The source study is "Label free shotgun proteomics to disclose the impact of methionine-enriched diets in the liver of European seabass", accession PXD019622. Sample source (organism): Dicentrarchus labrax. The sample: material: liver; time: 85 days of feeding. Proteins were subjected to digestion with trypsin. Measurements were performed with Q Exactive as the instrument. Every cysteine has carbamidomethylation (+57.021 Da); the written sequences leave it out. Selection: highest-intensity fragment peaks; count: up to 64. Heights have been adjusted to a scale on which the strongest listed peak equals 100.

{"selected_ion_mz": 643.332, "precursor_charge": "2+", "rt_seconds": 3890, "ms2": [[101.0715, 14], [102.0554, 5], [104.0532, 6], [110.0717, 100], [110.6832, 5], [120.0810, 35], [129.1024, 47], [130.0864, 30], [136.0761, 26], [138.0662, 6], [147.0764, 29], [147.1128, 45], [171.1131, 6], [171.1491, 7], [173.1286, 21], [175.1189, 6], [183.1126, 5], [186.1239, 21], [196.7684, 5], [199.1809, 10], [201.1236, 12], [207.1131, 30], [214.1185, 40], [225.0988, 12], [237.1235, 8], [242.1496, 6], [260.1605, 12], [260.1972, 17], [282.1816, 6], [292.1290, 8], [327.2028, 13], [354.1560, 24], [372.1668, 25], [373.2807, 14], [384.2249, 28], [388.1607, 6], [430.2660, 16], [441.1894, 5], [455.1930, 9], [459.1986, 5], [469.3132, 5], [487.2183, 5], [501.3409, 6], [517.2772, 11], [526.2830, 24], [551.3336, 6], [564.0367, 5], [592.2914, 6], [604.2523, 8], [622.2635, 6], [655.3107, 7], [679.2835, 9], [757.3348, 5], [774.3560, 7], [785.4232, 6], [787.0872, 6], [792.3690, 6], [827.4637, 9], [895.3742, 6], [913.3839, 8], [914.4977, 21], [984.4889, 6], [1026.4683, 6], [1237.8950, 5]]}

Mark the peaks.
  147.1128 y1
  260.1972 y2
  373.2807 y3
  501.3409 y4
  827.4637 y6
  914.4977 y7
  526.2830 y8++
  372.1668 b3
  459.1986 b4
  622.2635 b5
  913.3839 b7
  1026.4683 b8
  129.1024 y1-H2O
  130.0864 y1-NH3
  517.2772 y8-H2O++
  354.1560 b3-H2O
  441.1894 b4-H2O
  604.2523 b5-H2O
  895.3742 b7-H2O
  207.1131 a2
  225.0988 internal-HS
  242.1496 internal-QL
  292.1290 internal-YQ
  388.1607 internal-HSY
  455.1930 internal-YYQ
  101.0715 immonium Q
  110.0717 immonium H
  120.0810 immonium F
  136.0761 immonium Y

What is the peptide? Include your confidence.
SFHSYYQLLK, 0.99

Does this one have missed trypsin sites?
Missed sites: 0.